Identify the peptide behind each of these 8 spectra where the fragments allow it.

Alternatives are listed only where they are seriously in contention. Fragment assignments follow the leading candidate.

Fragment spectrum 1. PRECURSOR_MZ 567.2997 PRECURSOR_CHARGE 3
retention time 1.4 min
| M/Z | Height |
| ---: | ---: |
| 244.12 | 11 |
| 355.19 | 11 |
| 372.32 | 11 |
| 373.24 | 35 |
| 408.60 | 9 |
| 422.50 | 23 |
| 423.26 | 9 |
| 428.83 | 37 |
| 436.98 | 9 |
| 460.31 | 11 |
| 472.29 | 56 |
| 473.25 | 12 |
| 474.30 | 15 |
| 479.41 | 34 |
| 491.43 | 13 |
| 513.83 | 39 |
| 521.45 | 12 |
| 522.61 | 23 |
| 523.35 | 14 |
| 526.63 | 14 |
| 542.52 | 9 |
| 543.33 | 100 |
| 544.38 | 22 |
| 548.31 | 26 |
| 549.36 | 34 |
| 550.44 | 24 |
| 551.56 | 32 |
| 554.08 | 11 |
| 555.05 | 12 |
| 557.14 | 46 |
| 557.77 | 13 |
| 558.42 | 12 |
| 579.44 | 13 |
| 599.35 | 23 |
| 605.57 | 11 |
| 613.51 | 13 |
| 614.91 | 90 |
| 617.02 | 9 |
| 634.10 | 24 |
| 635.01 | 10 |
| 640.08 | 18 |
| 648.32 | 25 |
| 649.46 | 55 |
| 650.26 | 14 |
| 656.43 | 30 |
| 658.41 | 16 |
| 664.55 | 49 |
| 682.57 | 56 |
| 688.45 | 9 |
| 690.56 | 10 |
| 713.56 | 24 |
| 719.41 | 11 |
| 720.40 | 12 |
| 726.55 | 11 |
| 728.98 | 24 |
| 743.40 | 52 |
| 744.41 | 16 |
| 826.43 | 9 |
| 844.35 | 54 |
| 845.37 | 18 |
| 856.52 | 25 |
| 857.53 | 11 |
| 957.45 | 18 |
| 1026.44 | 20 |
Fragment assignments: y_2 (244.12) | y_3-H2O (355.19) | y_7++ (372.32) | y_3 (373.24) | y_8++ (428.83) | y_4 (472.29) | y_4 13C (473.25) | b_8++ (479.41) | b_9-H2O++ (513.83) | y_5 (543.33) | y_5 13C (544.38) | b_10++ (579.44) | b_11++ (614.91) | y_12++ (640.08) | b_5 (648.32) | y_6 (656.43) | b_12++ (664.55) | y_13++ (713.56) | b_13++ (728.98) | y_7 (743.40) | y_7 13C (744.41) | b_7-H2O (826.43) | b_7 (844.35) | b_7 13C (845.37) | y_8 (856.52) | y_8 13C (857.53) | b_8 (957.45)
Sequence: ME[Methyl]FPEPVISIAVEPK (0.45) or MEFPE[Methyl]PVISIAVEPK (0.40)

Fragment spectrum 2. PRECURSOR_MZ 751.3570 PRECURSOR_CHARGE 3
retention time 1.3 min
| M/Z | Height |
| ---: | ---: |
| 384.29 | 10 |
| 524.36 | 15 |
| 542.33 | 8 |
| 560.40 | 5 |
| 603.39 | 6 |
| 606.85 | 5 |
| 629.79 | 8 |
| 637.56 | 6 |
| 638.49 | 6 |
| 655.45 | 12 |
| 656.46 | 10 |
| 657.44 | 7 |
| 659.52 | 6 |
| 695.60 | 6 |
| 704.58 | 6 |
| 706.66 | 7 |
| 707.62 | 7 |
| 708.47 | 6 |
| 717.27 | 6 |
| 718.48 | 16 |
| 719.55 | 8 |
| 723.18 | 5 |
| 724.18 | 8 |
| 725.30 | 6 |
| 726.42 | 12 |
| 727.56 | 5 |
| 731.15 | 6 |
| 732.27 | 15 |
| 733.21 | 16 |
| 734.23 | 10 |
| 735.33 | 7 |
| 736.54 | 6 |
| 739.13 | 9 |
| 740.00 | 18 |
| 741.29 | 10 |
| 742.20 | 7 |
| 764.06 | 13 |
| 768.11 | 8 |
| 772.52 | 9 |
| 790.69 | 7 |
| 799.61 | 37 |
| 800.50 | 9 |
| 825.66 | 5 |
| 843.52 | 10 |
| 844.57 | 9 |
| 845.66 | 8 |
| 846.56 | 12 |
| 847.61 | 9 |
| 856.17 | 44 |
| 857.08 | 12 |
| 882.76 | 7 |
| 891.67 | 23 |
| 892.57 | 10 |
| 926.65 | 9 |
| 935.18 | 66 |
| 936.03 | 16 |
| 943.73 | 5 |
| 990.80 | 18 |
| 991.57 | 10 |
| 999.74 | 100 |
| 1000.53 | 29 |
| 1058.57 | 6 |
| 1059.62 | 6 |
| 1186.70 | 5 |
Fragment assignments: b_3 (384.29) | b_5-H2O (524.36) | b_5 (542.33) | y_5 (603.39) | y_11++ (606.85) | b_6 (655.45) | y_6 (718.48) | y_6 13C (719.55) | b_7 (726.42) | b_7 13C (727.56) | b_14++ (732.27) | y_14++ (764.06) | b_15++ (768.11) | y_7-NH3 (772.52) | y_15++ (799.61) | b_16++ (825.66) | y_8 (846.56) | y_16++ (856.17) | y_17++ (891.67) | y_18++ (935.18) | y_19++ (999.74)
Sequence: [Acetyl]-VLESAIANAEHNDGADIDDLK (0.75)

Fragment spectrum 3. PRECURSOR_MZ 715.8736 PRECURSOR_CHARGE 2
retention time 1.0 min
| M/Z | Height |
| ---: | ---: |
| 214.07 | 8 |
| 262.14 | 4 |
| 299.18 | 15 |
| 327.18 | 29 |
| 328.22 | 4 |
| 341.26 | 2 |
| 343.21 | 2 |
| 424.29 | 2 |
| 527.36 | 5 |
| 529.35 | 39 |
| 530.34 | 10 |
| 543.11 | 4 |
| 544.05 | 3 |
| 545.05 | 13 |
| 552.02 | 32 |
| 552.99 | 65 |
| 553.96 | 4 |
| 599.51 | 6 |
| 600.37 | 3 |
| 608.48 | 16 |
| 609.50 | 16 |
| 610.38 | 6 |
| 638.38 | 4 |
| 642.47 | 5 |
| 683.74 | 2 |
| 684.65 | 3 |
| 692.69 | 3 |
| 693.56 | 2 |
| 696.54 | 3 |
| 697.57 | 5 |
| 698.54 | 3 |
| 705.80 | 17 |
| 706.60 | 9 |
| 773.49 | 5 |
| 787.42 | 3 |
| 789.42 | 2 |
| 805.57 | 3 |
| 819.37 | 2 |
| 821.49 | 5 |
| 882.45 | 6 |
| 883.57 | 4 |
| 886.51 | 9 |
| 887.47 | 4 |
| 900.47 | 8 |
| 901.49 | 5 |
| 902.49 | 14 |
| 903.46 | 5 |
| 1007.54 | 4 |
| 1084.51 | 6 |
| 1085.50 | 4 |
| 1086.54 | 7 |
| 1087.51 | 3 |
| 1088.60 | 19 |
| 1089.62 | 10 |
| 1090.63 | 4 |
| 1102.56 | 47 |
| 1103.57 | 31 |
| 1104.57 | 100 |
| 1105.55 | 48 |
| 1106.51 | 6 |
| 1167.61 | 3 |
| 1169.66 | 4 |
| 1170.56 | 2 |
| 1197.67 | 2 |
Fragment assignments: b_3 (214.07) | y_2 (262.14) | a_4 (299.18) | b_4 (327.18) | y_3-H2O (343.21) | y_5 (529.35) | y_5 13C (530.34) | y_10++ (552.99) | y_11++ (609.50) | y_6 (642.47) | y_7-H2O (787.42) | b_8 (789.42) | y_7 (805.57) | b_9 (902.49) | b_9 13C (903.46) | y_10-H2O (1086.54) | y_10 (1104.57) | y_10 13C (1105.55) | b_12 (1169.66) | b_12 13C (1170.56)
Sequence: GGVIP[Oxidation]GEYIPAVDK (0.55) or GGVIPGEYIP[Oxidation]AVDK (0.05)

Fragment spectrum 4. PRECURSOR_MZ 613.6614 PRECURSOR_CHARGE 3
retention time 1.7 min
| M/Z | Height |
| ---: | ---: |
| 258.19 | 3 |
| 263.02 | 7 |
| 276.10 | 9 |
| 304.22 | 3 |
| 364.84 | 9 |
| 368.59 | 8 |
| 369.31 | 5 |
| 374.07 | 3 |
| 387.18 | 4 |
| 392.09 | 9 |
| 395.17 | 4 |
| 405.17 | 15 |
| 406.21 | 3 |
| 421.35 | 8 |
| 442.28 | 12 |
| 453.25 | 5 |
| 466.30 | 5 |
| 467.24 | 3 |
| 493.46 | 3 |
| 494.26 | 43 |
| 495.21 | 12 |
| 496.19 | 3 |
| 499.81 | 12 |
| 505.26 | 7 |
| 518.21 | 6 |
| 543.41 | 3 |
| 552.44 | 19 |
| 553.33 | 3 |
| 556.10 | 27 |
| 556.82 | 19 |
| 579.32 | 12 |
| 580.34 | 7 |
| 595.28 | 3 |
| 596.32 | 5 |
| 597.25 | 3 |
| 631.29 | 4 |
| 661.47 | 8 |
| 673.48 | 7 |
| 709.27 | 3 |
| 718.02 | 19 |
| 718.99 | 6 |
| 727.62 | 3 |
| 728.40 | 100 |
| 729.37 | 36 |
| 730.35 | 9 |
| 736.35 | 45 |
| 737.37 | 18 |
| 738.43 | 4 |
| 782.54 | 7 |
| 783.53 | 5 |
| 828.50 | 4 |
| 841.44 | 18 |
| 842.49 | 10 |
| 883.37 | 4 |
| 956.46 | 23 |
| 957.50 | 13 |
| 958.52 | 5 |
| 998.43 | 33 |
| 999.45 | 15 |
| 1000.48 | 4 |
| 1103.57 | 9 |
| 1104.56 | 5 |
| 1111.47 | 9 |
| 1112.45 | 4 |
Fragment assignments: y_2-H2O (258.19) | y_2 (276.10) | y_6++ (364.84) | y_3-H2O (387.18) | b_4 (395.17) | y_3 (405.17) | y_3 13C (406.21) | y_7++ (421.35) | b_8++ (442.28) | b_5 (494.26) | b_5 13C (495.21) | b_9++ (499.81) | y_4 (518.21) | y_9++ (552.44) | b_10++ (556.10) | a_6 (579.32) | y_5 (631.29) | b_12++ (661.47) | y_11++ (673.48) | b_13++ (718.02) | y_6 (728.40) | y_6 13C (729.37) | b_7 (736.35) | b_7 13C (737.37) | b_14++ (782.54) | y_7 (841.44) | y_7 13C (842.49) | b_8 (883.37) | y_8 (956.46) | y_8 13C (957.50) | b_9 (998.43) | b_9 13C (999.45) | y_9 (1103.57) | y_9 13C (1104.56) | b_10 (1111.47) | b_10 13C (1112.45)
Sequence: [Delta:H(2)C(2)]-VGDPVIEFDLPLLEEK (0.85)

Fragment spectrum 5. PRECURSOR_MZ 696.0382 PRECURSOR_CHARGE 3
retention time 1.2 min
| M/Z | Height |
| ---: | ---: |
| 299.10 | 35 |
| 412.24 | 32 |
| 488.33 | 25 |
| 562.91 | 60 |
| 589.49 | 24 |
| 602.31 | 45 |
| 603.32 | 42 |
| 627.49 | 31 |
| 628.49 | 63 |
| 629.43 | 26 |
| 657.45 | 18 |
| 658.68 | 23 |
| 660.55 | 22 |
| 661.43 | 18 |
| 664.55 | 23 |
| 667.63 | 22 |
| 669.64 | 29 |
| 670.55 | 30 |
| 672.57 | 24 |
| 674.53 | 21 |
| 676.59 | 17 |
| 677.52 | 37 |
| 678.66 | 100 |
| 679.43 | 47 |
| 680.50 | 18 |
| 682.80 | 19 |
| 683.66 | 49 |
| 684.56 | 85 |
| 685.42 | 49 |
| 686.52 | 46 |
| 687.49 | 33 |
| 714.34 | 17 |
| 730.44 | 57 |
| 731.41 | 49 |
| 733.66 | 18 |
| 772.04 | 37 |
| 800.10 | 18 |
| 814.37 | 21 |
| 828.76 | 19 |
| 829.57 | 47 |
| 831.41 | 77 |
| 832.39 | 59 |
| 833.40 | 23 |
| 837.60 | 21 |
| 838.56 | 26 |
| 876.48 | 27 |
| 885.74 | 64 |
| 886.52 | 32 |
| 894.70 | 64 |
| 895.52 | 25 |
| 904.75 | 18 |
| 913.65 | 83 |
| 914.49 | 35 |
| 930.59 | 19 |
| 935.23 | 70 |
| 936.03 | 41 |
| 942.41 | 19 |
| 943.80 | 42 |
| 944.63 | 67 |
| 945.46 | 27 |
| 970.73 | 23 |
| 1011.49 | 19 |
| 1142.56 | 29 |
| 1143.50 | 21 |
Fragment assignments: b_3 (299.10) | b_4 (412.24) | y_4 (488.33) | y_5 (602.31) | b_6 (627.49) | b_12++ (628.49) | y_6 (730.44) | b_15++ (800.10) | y_7-NH3 (814.37) | b_8 (829.57) | y_7 (831.41) | y_16++ (894.70) | b_17-H2O++ (904.75) | b_17++ (913.65) | b_9 (942.41) | y_8 (944.63) | y_8 13C (945.46) | b_18++ (970.73) | b_11 (1142.56) | b_11 13C (1143.50)
Sequence: AQVINTN[Deamidated]SLSLLTQNNLNK (0.85) or AQVINTN[Deamidated]SLSLITQNNINK (0.10)

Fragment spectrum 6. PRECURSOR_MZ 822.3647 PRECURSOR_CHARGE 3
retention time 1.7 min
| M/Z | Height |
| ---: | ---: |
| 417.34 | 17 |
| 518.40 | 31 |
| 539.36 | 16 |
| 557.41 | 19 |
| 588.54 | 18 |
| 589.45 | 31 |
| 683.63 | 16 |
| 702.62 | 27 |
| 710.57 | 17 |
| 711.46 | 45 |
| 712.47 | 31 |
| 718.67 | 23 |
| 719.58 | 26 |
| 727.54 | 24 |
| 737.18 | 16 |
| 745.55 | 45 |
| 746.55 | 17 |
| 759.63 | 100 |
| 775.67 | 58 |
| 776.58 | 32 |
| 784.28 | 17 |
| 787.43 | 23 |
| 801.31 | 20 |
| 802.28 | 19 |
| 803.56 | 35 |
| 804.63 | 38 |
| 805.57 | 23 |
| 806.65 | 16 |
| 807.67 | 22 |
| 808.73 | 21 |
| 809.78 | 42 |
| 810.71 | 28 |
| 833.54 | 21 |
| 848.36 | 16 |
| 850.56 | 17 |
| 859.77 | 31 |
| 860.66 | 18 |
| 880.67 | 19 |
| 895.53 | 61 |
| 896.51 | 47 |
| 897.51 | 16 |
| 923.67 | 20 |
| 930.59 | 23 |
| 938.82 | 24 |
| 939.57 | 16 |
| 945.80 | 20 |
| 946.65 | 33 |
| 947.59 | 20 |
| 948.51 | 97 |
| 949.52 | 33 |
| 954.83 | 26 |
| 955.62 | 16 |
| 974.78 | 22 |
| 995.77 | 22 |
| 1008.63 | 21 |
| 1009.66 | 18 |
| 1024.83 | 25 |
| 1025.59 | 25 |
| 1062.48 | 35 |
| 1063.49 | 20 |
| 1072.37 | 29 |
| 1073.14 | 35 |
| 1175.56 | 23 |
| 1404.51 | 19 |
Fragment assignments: y_3 (417.34) | y_4 (518.40) | b_5-H2O (539.36) | b_5 (557.41) | y_10++ or b_10++ (588.54) | y_5 (589.45) | y_12++ (702.62) | y_6 (718.67) | b_13++ (759.63) | y_14++ (809.78) | y_7 (833.54) | b_7 (848.36) | y_8 (948.51) | y_8 13C (949.52) | b_17++ (974.78) | b_9 (1062.48) | b_9 13C (1063.49) | b_10 or y_10 (1175.56) | b_12 (1404.51)
Sequence: ELAGWMC[Carbamidomethyl]DVLDNIN[Deamidated]DEATIER (0.90) or ELAGWMC[Carbamidomethyl]DVLDN[Deamidated]INDEATIER (0.05)

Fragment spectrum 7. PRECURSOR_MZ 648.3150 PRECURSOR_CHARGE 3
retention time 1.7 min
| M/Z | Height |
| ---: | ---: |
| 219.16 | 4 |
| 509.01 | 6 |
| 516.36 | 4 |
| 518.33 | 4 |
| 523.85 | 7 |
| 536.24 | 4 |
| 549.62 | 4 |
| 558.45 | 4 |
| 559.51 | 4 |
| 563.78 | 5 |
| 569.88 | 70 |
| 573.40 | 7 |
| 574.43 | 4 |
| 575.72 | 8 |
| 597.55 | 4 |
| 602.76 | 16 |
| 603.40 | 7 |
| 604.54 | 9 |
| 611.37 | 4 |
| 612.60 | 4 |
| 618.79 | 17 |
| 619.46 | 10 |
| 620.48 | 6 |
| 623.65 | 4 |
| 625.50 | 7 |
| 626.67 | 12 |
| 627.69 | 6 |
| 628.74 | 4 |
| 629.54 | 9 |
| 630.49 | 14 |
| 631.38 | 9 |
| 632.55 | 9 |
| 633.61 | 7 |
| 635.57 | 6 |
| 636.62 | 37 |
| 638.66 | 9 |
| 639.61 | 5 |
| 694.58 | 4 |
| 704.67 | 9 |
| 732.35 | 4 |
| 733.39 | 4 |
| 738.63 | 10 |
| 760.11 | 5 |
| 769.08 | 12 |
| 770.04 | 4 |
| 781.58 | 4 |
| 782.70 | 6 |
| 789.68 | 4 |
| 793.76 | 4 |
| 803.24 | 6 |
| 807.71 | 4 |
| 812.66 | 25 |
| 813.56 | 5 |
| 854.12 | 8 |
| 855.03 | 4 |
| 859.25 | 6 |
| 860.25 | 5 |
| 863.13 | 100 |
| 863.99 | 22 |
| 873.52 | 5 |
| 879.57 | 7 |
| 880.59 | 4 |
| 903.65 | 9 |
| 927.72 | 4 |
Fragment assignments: b_2 (219.16) | y_8++ (509.01) | b_5 (536.24) | y_9++ (559.51) | y_14-H2O+++ (569.88) | y_14+++ (575.72) | y_5 (619.46) | y_11++ (704.67) | y_6 (732.35) | y_12++ (769.08) | y_13++ (812.66) | y_14-H2O++ (854.12) | y_14++ (863.13) | y_7 (879.57) | y_7 13C (880.59)
Sequence: AFTSEE[Methyl]FTHFLEELTK (0.80)

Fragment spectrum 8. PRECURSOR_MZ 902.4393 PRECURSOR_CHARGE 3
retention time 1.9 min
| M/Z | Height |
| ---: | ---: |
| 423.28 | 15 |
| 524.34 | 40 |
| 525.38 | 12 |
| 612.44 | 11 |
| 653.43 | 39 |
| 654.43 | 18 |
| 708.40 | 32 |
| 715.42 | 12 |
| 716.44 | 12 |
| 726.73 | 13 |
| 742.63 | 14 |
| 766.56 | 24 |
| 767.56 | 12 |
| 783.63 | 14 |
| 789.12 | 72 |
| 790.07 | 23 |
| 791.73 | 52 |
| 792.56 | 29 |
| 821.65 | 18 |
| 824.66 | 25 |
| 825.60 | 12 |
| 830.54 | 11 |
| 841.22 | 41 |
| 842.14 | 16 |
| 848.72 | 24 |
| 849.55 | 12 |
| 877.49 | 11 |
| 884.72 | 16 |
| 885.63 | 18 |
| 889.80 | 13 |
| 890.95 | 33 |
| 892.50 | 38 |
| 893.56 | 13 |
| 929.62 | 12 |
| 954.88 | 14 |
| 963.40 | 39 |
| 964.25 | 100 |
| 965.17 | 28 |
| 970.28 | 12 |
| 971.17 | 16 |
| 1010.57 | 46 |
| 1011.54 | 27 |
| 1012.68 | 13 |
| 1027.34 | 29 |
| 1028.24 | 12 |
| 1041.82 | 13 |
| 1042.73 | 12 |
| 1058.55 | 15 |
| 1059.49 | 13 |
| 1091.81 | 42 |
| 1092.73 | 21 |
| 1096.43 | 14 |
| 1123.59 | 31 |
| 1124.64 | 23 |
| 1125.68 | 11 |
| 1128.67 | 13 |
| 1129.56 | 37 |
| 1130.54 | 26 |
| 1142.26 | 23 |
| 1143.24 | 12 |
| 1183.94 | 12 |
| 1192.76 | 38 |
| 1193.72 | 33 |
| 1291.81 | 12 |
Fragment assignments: y_3 (423.28) | y_4 (524.34) | y_4 13C (525.38) | y_5 (653.43) | y_5 13C (654.43) | b_6 (715.42) | b_13++ (742.63) | y_6 (766.56) | y_6 13C (767.56) | y_13++ (789.12) | b_14++ (791.73) | y_14++ (824.66) | b_7 (830.54) | b_15++ (848.72) | y_7-H2O (877.49) | b_8 or y_16-H2O++ (929.62) | y_8 (1010.57) | y_8 13C (1011.54) | b_18++ (1027.34) | b_9 (1058.55) | b_19++ (1091.81) | y_9 (1123.59) | y_9 13C (1124.64) | b_10 (1129.56) | b_10 13C (1130.54) | b_20++ (1142.26) | b_21++ (1192.76)
Sequence: AHYVLMN[Deamidated]VEAPQEVIDELETTFR (0.90)

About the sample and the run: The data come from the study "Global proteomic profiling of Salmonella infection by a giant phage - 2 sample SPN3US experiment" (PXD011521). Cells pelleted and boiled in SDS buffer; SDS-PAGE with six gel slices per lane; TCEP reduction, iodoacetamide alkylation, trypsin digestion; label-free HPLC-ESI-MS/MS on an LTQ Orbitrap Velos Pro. Peptides were generated by digestion with trypsin. Analysis was carried out on LTQ Orbitrap Velos. Fragments were measured at unit resolution, so match them within 0.5 m/z.